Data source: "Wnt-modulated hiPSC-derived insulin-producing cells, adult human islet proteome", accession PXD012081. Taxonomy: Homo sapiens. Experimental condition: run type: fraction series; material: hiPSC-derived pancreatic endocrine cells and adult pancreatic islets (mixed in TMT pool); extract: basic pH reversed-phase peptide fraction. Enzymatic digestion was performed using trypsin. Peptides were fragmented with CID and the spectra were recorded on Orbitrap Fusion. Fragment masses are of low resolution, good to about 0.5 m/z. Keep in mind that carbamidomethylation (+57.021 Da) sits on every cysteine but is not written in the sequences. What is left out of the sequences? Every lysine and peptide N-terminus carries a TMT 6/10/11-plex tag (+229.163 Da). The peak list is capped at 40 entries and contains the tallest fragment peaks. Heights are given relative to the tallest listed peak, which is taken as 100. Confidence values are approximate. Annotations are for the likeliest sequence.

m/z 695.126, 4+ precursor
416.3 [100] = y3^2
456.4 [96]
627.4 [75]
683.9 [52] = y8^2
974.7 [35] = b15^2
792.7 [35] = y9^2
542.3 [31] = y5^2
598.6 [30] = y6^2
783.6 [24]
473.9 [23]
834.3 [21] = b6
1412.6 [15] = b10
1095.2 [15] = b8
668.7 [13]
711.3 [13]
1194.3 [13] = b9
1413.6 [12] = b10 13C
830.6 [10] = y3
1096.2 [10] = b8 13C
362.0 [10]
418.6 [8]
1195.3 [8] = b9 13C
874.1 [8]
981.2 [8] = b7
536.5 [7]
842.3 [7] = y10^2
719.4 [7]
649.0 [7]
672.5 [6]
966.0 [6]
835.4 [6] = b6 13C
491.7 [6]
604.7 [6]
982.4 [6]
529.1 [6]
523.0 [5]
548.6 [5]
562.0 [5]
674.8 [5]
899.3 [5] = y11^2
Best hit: ESGTDDFNVW[+31.9898]IGLHDPKK (0.90)
Modified residues: dioxidation on W10
Chemical formula: C116[13C]12H196N27[15N]3O38
Calculated monoisotopic mass: 2776.4640 Da
Matched intensity: 54%
Backbone bonds with an ion: 8 of 17
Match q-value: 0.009
Residues whose order the peaks leave open: E1-D6, I11-G12, H14-D15, P16-K18